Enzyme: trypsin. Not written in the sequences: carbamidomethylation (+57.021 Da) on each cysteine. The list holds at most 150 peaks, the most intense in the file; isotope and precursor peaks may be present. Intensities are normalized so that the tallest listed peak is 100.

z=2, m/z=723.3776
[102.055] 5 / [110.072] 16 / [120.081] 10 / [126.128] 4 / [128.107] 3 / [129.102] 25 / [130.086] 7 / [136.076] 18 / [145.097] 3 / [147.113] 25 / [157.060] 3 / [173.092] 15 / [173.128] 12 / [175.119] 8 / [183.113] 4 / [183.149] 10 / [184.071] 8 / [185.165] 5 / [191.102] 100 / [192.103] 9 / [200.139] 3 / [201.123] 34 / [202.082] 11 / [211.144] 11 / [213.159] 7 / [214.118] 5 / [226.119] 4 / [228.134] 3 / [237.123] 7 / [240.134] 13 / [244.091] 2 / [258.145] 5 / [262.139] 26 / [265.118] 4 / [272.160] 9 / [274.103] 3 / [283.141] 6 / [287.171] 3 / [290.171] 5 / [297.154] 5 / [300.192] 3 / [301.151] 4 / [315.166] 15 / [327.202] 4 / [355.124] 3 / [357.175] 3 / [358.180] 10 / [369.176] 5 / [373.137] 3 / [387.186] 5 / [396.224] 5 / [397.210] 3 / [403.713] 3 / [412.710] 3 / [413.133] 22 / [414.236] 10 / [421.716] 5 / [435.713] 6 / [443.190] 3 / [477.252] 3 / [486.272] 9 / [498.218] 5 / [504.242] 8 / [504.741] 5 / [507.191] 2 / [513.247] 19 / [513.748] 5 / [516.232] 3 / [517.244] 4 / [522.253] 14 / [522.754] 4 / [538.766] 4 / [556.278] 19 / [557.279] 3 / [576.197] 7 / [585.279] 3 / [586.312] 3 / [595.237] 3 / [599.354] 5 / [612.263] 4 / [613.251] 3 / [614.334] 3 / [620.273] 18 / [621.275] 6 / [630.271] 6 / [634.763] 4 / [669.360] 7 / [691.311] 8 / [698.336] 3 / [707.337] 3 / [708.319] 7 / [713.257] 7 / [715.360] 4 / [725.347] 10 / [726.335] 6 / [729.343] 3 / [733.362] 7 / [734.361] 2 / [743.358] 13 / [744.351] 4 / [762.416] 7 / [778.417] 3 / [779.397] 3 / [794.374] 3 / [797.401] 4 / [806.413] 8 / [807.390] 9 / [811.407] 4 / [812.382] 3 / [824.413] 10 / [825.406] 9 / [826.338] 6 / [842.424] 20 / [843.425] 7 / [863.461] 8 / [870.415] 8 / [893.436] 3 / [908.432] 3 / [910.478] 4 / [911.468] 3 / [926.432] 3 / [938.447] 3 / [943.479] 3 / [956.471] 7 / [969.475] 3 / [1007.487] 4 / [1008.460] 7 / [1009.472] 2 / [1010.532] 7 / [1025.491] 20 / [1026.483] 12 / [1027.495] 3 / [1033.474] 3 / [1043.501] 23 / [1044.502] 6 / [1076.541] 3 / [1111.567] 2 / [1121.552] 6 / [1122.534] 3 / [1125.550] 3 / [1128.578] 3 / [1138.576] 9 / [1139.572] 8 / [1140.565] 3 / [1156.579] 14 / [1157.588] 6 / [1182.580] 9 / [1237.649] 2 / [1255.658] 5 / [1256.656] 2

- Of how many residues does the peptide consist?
  Residues: 13.

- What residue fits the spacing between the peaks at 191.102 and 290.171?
  The separation is 99.069, consistent with valine (V) at residue mass 99.068.

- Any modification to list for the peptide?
  Nope.

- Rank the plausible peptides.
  {"EKEENLVNSLVTA": "high"}

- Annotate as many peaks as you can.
  y2 = 191.102; y3 = 290.171; b2 = 258.145; b3 = 387.186; b4 = 516.232; b5 = 630.271; b6 = 743.358; b7 = 842.424; b7++ = 421.716; b8 = 956.471; b9 = 1043.501; b9++ = 522.253; b10 = 1156.579; b11 = 1255.658; y2-H2O = 173.092; y3-H2O = 272.160; y6-H2O = 586.312; b2-H2O = 240.134; b3-H2O = 369.176; b4-H2O = 498.218; b5-H2O = 612.263; b5-NH3 = 613.251; b6-H2O = 725.347; b6-NH3 = 726.335; b7-H2O = 824.413; b7-NH3 = 825.406; b7-H2O++ = 412.710; b9-H2O = 1025.491; b9-H2O++ = 513.247; b10-H2O = 1138.576; b11-H2O = 1237.649; a1 = 102.055; a6 = 715.360; internal-VNS-H2O = 283.141; internal-NSL-H2O = 297.154; internal-SLV = 300.192; internal-VNS = 301.151; internal-NSL = 315.166; internal-NLV = 327.202; internal-EEN-H2O = 355.124; internal-ENL = 357.175; internal-EEN = 373.137; internal-LVNS = 414.236; b9-H2O++ iso1 = 513.748; b9++ iso1 = 522.754; b7 iso1 = 843.425; b9 iso1 = 1044.502; b10-H2O iso1 = 1139.572; b10 iso1 = 1157.588; b11 iso1 = 1256.656

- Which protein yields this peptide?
  Genome polyprotein (A0A1S6Q9R3, Dengue virus), residues 1115 to 1127; it is shared, with other genes numbering 180.